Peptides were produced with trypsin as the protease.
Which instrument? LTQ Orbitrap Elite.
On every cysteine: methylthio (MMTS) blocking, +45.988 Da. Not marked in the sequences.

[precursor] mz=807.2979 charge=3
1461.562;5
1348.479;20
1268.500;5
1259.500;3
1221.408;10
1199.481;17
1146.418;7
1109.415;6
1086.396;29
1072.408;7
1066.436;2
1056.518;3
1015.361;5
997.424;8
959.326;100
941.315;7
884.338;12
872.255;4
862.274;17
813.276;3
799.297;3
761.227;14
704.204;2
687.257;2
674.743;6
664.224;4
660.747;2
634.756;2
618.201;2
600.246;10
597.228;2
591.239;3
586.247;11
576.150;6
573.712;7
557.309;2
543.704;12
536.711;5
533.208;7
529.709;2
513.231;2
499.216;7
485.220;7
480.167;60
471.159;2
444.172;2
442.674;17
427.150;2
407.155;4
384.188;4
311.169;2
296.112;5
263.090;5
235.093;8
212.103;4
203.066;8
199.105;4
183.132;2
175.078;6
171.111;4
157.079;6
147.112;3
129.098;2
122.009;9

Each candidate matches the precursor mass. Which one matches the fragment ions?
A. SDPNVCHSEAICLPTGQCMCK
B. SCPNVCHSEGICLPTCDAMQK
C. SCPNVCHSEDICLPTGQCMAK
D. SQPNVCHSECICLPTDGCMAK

A = SDPNVCHSEAICLPTGQCMCK. The counts of b and y ions that match are 23 for A, 1 for B, 1 for C and 1 for D.

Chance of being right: 99%
Interpreted peaks: 147.112 is y1 | 203.066 is b2 | 212.103 is int(PN) | 235.093 is int(IC-CO) | 263.090 is int(IC) | 296.112 is y2 | 311.169 is int(PNV) | 384.188 is int(PTGQ) | 427.150 is y3 | 471.159 is y8-H2O²⁺ | 480.167 is y8²⁺ | 513.231 is b5 | 536.711 is y9²⁺ | 543.704 is b10²⁺ | 576.150 is y4 | 591.239 is b11-H2O²⁺ | 597.228 is int(PNVCH) | 600.246 is b11²⁺ | 664.224 is int(PTGQCM) | 674.743 is b12²⁺ | 704.204 is y5 | 761.227 is y6 | 862.274 is y7 | 941.315 is y8-H2O | 959.326 is y8 | 1015.361 is b9 | 1072.408 is y9 | 1086.396 is b10 | 1109.415 is y19²⁺ | 1199.481 is b11 | 1221.408 is y10 | 1348.479 is b12 | 1461.562 is b13